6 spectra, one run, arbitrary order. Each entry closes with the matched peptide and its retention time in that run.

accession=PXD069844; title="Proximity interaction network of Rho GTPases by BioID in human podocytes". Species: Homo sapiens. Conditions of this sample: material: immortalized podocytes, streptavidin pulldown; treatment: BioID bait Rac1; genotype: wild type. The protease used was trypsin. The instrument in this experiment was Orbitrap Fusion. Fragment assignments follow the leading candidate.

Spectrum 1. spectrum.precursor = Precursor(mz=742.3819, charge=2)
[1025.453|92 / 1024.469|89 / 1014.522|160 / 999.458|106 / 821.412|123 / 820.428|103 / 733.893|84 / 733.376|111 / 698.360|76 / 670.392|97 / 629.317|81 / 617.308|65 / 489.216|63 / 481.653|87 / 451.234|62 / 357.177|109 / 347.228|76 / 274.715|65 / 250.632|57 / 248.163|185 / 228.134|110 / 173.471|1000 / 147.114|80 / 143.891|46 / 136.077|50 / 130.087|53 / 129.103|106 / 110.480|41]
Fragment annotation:
m/z 129.10: y(1)-H2O
m/z 130.09: y(1)-NH3
m/z 147.11: y(1)
m/z 228.13: b(2)
m/z 248.16: y(2)
m/z 347.23: y(3)
m/z 357.18: b(3)
m/z 733.38: prec-H2O²⁺
m/z 820.43: y(8)
m/z 1014.52: y(10)
m/z 1024.47: b(10)
Rank 1: VQELGHGC(cm)AALVTK 0.99
Recorded at 68.5 min

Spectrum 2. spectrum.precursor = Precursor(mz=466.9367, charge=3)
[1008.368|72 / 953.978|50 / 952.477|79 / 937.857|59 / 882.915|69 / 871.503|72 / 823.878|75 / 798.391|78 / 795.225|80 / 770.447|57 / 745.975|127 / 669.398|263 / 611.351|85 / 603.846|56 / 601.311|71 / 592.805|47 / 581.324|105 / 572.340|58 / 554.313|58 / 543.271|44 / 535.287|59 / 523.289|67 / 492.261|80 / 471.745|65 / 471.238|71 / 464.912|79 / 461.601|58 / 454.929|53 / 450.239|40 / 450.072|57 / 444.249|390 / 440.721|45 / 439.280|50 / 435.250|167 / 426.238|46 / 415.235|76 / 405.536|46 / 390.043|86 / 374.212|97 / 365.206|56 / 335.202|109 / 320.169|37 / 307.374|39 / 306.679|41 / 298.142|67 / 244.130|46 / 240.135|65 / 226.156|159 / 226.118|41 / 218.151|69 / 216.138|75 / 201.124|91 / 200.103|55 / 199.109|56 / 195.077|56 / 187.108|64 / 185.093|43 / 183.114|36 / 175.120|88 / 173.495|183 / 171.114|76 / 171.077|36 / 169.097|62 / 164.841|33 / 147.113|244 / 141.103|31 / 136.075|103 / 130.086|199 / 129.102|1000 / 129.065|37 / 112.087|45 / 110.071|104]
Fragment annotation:
m/z 129.10: y(1)-H2O
m/z 130.09: y(1)-NH3
m/z 147.11: y(1)
m/z 240.14: b(2)-NH3
m/z 298.14: internal PAE
m/z 306.68: b(6)-NH3²⁺
m/z 335.20: y(6)²⁺
m/z 415.24: b(4)
m/z 426.24: y(4)-H2O
m/z 444.25: y(4)
m/z 523.29: internal PKPAE
m/z 572.34: y(5)
m/z 611.35: b(6)-H2O
m/z 669.40: y(6)
m/z 770.45: y(7)
m/z 871.50: y(8)
Rank 1: KQASITTPKPAEK 0.98
Recorded at 32.2 min

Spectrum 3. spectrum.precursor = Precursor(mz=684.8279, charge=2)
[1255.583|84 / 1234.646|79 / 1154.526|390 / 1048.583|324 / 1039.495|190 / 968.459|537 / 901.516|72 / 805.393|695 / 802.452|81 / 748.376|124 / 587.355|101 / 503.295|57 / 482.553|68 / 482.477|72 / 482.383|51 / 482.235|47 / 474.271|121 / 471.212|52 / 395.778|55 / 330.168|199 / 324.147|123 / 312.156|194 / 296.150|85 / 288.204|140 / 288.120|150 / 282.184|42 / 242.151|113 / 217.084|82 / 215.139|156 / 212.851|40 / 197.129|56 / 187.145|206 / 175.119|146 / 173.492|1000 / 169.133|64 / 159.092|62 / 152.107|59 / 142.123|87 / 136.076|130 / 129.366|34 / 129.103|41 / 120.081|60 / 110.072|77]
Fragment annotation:
m/z 136.08: imm(Y)
m/z 175.12: y(1)
m/z 187.15: a(2)
m/z 197.13: b(2)-H2O
m/z 215.14: b(2)
m/z 217.08: internal TD
m/z 288.12: internal TDA
m/z 288.20: y(2)
m/z 312.16: b(3)-H2O
m/z 330.17: b(3)
m/z 474.27: y(4)
m/z 587.36: y(5)
m/z 748.38: y(6)
m/z 805.39: y(7)
m/z 968.46: y(8)
m/z 1039.50: y(9)
m/z 1154.53: y(10)
m/z 1255.58: y(11)
Rank 1: LTDAYGC(cm)LGELR 0.99
Recorded at 104.5 min

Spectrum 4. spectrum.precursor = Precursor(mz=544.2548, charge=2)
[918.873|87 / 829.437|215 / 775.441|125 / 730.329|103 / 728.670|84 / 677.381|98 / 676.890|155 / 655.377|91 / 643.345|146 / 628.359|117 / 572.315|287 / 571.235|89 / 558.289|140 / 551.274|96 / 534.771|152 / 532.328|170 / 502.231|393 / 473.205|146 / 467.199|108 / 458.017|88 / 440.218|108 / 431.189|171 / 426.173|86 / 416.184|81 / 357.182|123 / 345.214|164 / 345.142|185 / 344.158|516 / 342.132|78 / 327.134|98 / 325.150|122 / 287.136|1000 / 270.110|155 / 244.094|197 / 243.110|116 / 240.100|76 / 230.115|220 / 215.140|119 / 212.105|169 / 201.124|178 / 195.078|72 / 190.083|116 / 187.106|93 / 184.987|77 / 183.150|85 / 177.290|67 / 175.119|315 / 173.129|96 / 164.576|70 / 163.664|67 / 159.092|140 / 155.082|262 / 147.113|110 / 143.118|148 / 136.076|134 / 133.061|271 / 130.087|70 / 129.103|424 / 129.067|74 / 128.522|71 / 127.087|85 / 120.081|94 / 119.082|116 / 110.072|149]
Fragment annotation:
m/z 133.06: y(1)
m/z 190.08: y(2)
m/z 212.11: b(2)-H2O
m/z 230.12: b(2)
m/z 244.09: internal DAG
m/z 270.11: y(3)-NH3
m/z 287.14: y(3)
m/z 327.13: b(3)-H2O
m/z 344.16: y(4)
m/z 345.14: b(3)
m/z 416.18: b(4)
m/z 431.19: y(5)
m/z 473.21: b(5)
m/z 502.23: y(6)
Rank 1: TQDAGIASGPGN 0.99
Recorded at 56.7 min

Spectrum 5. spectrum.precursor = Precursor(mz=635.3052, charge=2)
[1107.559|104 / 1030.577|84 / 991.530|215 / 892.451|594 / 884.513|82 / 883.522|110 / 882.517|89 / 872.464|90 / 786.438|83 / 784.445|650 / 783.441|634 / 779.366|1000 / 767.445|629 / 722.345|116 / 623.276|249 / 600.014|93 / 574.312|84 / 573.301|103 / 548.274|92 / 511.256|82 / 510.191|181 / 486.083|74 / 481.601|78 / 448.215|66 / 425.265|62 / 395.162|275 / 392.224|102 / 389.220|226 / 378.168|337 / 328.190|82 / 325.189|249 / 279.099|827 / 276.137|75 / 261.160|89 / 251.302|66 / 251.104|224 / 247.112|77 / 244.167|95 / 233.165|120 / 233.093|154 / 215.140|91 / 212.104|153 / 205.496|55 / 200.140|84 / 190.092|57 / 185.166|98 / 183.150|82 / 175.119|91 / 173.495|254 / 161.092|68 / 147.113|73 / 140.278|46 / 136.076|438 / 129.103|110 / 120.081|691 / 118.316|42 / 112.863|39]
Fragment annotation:
m/z 129.10: y(1)-H2O
m/z 136.08: imm(Y)
m/z 147.11: y(1)
m/z 251.10: a(2)
m/z 279.10: b(2)
m/z 328.19: internal DVL
m/z 378.17: b(3)
m/z 395.16: y(3)
m/z 510.19: y(4)
m/z 548.27: b(5)
m/z 623.28: y(5)
m/z 722.35: y(6)
m/z 779.37: y(7)
m/z 892.45: y(8)
m/z 991.53: y(9)
Rank 1: YDVLGVIDSC(cm)K 0.99
Recorded at 117.7 min

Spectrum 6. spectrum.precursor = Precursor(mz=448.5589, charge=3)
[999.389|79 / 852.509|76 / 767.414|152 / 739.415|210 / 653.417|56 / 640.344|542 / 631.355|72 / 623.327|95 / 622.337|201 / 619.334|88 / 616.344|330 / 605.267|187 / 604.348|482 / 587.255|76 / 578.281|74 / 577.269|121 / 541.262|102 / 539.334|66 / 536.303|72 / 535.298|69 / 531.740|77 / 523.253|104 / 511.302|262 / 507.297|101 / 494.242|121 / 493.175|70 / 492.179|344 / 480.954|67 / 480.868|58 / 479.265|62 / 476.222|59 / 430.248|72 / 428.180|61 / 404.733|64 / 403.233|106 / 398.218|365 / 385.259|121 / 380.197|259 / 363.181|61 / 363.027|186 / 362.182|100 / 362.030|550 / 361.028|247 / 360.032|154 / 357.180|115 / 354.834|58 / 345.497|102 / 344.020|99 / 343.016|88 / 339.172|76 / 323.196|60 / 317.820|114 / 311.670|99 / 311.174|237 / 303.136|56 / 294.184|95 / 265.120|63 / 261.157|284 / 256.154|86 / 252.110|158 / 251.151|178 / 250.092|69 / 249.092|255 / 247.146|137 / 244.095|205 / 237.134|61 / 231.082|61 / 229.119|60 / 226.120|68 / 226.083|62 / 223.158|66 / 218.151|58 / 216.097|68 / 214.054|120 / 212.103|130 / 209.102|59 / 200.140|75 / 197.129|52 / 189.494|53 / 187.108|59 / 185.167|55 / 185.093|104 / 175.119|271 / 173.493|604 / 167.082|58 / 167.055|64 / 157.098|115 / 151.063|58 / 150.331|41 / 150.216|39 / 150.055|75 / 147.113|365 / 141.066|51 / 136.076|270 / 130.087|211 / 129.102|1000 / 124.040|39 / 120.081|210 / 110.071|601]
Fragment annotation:
m/z 110.07: imm(H)
m/z 129.10: y(1)-H2O
m/z 130.09: y(1)-NH3
m/z 147.11: y(1)
m/z 185.09: b(2)-CH4SO
m/z 231.08: b(2)-H2O
m/z 249.09: b(2)
m/z 256.15: y(4)²⁺
m/z 261.16: y(2)
m/z 311.67: y(5)-H2O²⁺
m/z 357.18: internal ENL
m/z 362.18: internal ELH-H2O
m/z 380.20: internal ELH
m/z 398.22: y(3)
m/z 428.18: b(4)-CH4SO
m/z 479.27: internal VELH
m/z 492.18: b(4)
m/z 494.24: internal ELHN
m/z 511.30: y(4)
m/z 541.26: b(5)-CH4SO
m/z 577.27: a(5)
m/z 587.26: b(5)-H2O
m/z 605.27: b(5)
m/z 622.34: y(5)-H2O
m/z 640.34: y(5)
m/z 739.42: y(6)
Rank 1: TM(ox)ENLVELHNK 0.99
Recorded at 53.3 min